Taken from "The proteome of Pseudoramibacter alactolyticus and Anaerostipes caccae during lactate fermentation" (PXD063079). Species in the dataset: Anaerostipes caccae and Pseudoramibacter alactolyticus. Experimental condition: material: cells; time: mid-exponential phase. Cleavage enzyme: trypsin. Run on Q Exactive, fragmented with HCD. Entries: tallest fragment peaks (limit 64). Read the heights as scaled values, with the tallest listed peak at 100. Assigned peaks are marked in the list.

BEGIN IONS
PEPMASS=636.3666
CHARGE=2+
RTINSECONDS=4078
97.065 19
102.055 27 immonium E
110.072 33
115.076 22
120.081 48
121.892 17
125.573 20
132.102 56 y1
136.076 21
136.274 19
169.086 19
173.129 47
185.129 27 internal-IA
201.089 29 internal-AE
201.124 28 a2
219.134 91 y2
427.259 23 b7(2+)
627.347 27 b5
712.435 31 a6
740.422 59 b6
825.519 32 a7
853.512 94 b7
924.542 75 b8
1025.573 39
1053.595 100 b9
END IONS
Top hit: DLIREIIAESI (firm, 99%)
Mods: none | Elemental formula: C56H98N14O19 | Precursor error: +4.2 ppm | Bonds covered: 6 of 10 | Neutral mass: 1270.719 Da | Stretches of unproven order: D1-E5